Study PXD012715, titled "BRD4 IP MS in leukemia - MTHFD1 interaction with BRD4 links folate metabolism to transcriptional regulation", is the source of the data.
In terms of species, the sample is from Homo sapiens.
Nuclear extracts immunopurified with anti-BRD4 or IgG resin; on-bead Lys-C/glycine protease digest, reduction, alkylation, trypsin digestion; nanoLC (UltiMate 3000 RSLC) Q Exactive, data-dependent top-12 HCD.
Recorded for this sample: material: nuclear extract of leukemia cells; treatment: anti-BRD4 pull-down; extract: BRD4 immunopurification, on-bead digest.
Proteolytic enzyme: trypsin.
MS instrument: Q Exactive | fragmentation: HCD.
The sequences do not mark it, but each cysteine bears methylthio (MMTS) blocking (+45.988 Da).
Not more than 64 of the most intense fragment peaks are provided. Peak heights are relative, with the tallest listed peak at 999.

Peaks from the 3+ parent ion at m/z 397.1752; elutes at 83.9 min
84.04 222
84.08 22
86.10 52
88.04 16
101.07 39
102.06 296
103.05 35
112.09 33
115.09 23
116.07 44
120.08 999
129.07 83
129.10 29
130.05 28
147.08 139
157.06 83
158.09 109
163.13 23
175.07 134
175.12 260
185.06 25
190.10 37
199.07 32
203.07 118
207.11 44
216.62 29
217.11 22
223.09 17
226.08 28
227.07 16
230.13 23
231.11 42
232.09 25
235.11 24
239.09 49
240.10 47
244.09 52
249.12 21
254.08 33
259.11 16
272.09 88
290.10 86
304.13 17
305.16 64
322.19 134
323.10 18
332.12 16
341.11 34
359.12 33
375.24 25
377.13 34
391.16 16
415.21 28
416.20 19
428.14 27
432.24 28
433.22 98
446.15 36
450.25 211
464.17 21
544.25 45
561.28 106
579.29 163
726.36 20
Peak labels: 175.12 (y1 +R), 322.19 (y2 +F), 450.25 (y3 +Q), 579.29 (y4 +E), 726.36 (y5 +F), 175.07 (b2 +SS), 377.13 (b4 +SD), 464.17 (b5 +S), 158.09 (y1-NH3), 305.16 (y2-NH3), 432.24 (y3-H2O), 433.22 (y3-NH3), 561.28 (y4-H2O), 157.06 (b2-H2O), 244.09 (b3-H2O), 359.12 (b4-H2O), 446.15 (b5-H2O), 147.08 (a2), 185.06 (SD-H2O internal), 203.07 (SD internal), 207.11 (SF-CO internal), 235.11 (SF internal), 272.09 (SSD-H2O internal), 290.10 (SSD internal), 84.04 (imm(E-H2O)), 88.04 (imm(D)), 101.07 (imm(Q)), 102.06 (imm(E)), 112.09 (imm(R-NH3)), 120.08 (imm(F))
Putative IDs:
#1 SSSDSFEQFR, almost certain
Molecular formula: C50H72N14O20
Monoisotopic mass: 1188.5047 Da
Species: Homo sapiens
Precursor neutral mass: 1188.504 Da
Residues whose order the peaks leave open: S3-D4